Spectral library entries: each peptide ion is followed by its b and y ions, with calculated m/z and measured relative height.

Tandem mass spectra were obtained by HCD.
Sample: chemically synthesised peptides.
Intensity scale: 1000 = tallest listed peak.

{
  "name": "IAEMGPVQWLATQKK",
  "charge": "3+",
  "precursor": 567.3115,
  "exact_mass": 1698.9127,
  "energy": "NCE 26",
  "mz_array": [147.113, 185.128, 275.208, 314.171, 403.266, 445.212, 501.790, 504.314, 575.351, 599.851, 628.362, 688.435, 693.882, 698.354, 758.403, 793.922, 826.413, 874.515, 1002.573, 1012.492, 1198.694, 1255.716],
  "intensity_array": [30, 390, 20, 160, 10, 30, 30, 70, 140, 180, 600, 80, 500, 20, 970, 1000, 30, 150, 80, 40, 20, 30],
  "ann": ["y_1", "b_2", "y_2", "b_3", "y_3", "b_4", "y_8^2+", "y_4", "y_5", "y_10^2+", "y_11^2+", "y_6", "y_12^2+", "b_7", "y_13^2+", "y_14^2+", "b_8", "y_7", "y_8", "b_9", "y_10", "y_11"]
}

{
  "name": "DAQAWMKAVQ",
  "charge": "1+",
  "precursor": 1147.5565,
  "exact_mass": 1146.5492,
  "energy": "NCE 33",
  "mz_array": [147.076, 187.071, 246.145, 315.130, 386.167, 445.277, 572.246, 576.317, 703.287, 762.397, 831.382, 833.434, 902.419, 1001.487],
  "intensity_array": [70, 50, 50, 430, 1000, 350, 480, 170, 260, 50, 30, 20, 520, 180],
  "ann": ["y_1", "b_2", "y_2", "b_3", "b_4", "y_4", "b_5", "y_5", "b_6", "y_6", "b_7", "y_7", "b_8", "b_9"]
}

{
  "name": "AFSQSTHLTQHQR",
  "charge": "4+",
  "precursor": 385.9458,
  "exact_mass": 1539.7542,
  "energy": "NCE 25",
  "mz_array": [175.119, 219.113, 303.178, 335.175, 369.860, 391.717, 440.236, 441.557, 460.246, 490.580, 510.770, 554.286, 568.295, 618.316, 661.832, 669.343, 782.427],
  "intensity_array": [120, 150, 90, 90, 40, 110, 190, 300, 340, 70, 80, 1000, 100, 120, 340, 360, 210],
  "ann": ["y_1", "b_2", "y_2", "y_5^2+", "y_9^3+", "y_6^2+", "y_3", "y_11^3+", "y_7^2+", "y_12^3+", "y_8^2+", "y_9^2+", "y_4", "y_10^2+", "y_11^2+", "y_5", "y_6"]
}

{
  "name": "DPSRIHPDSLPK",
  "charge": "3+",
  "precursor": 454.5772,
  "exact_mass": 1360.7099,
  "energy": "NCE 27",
  "mz_array": [147.113, 213.087, 244.166, 300.119, 328.684, 353.685, 402.212, 444.282, 456.220, 459.725, 503.241, 559.309, 559.783, 569.304, 575.322, 608.309, 623.849, 656.361, 706.363],
  "intensity_array": [98, 49, 293, 49, 1000, 195, 98, 98, 49, 146, 342, 122, 317, 122, 146, 24, 24, 366, 439],
  "ann": ["y_1", "b_2", "y_2", "b_3", "y_6^2+", "b_6^2+", "b_7^2+", "y_4", "b_4", "b_8^2+", "b_9^2+", "y_5", "b_10^2+", "b_5", "y_10^2+", "b_11^2+", "y_11^2+", "y_6", "b_6"]
}